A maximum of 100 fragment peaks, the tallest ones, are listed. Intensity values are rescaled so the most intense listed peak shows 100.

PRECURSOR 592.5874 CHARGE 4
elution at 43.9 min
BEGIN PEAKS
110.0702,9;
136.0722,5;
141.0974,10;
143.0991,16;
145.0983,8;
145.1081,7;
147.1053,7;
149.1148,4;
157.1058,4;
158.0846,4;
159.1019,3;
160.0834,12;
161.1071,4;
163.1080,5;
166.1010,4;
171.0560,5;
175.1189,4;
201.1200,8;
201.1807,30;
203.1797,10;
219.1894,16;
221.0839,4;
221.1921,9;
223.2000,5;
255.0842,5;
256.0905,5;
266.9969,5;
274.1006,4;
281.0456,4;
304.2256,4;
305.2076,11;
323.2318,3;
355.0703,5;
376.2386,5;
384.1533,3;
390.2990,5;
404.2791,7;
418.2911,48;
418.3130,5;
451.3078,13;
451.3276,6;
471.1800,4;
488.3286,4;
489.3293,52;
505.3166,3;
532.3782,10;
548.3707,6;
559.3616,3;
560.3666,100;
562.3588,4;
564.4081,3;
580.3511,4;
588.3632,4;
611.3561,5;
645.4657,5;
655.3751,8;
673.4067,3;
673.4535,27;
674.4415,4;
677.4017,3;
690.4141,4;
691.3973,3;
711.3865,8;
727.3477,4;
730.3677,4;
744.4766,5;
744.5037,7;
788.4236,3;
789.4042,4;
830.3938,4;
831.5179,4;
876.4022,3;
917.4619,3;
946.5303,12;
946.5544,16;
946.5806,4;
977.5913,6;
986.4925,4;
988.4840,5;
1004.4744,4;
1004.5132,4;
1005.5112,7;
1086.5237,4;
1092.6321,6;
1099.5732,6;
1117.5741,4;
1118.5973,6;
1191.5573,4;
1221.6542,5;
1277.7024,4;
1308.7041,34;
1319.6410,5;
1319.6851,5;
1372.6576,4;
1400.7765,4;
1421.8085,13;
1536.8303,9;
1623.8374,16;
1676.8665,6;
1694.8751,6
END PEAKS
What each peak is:
ion	m/z
internal-IS	201.1200
internal-ASD-H2O	256.0905
internal-ASD	274.1006
cleaved tag	305.2076
a1	390.2990
b1	418.2911
y1	451.3078
b2	489.3293
a3	532.3782
b3	560.3666
y2-H2O	562.3588
y2	580.3511
b4	673.4535
y3-H2O	690.4141
y3-NH3	691.3973
y9++	711.3865
b5	744.5037
b6	831.5179
b7	946.5544
y5	977.5913
y6	1092.6321
y7	1221.6542
y8	1308.7041
y9	1421.8085
y10	1536.8303
y11	1623.8374
y12-H2O	1676.8665
y12	1694.8751
Likeliest peptide: (+304.21)-LAALASDISEDRLQEK(+304.21) (confidence 99%)
Matched intensity: 52% | Backbone bonds with an ion: 13 of 15 | Protein match: Nuclear pore complex protein Nup133 (Nup133, Q8R0G9) | Location: 975-990 | Precursor neutral mass: 2366.320 Da

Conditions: The sample was prepared from Mus musculus. Conditions of this sample: material: cultured fibroblast cells; time: 24 h treatment; medium: DMEM with 10% fetal bovine serum; mixed in run: normal NIH-3T3 and Ras-transformed NIH-3T3 cells treated with vehicle (DMSO), geldanamycin, PU-H71 or pochoxime A. Enzyme: trypsin. Which instrument? TripleTOF 5600.